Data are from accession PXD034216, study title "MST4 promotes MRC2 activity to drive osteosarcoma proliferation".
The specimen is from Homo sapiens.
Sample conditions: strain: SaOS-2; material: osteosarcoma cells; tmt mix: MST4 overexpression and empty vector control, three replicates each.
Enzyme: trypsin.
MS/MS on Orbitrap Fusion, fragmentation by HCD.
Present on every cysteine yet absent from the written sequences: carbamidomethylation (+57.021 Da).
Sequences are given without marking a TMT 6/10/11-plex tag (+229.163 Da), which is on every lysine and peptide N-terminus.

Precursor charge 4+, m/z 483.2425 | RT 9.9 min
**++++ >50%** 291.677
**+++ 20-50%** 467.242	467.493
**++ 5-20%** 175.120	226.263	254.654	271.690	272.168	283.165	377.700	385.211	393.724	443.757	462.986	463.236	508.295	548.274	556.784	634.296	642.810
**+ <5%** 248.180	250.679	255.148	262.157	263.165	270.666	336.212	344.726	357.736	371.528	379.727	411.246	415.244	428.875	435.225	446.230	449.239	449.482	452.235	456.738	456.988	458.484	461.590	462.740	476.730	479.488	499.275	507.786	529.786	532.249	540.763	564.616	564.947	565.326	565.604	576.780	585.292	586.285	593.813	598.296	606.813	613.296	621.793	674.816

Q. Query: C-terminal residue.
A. Arginine, written R.

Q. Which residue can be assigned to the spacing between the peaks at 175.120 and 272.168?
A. Difference 97.048, in line with proline (P) (residue mass 97.053).

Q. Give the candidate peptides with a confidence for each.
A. {"RREDQM[Oxidation]DGDGPRPR": "secure, 99%"}

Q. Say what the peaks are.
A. y1 = 175.120 | y2 = 272.168 | y4^2 = 263.165 | y5^2 = 291.677 | y7^2 = 377.700 | b2^2 = 271.690 | b3^2 = 336.212 | b4^2 = 393.724 | b9^2 = 674.816 | y2-NH3 = 255.148 | y3-NH3 = 411.246 | y4-NH3 = 508.295 | y4-NH3^2 = 254.654 | y5-NH3 = 565.326 | y5-NH3^2 = 283.165 | b4-NH3^2 = 385.211 | b5-NH3^2 = 449.239 | precursor-CH4SO^4 = 467.242 | precursor-CH4SO^4 iso1 = 467.493

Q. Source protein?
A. Surfeit locus protein 2 (SURF2, Q15527), residues 134 to 147.

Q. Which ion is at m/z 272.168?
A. Identity of m/z 272.168: y2 - the last 2 residues (PR), charge 1+.

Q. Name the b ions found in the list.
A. b2, b3, b4 and b9.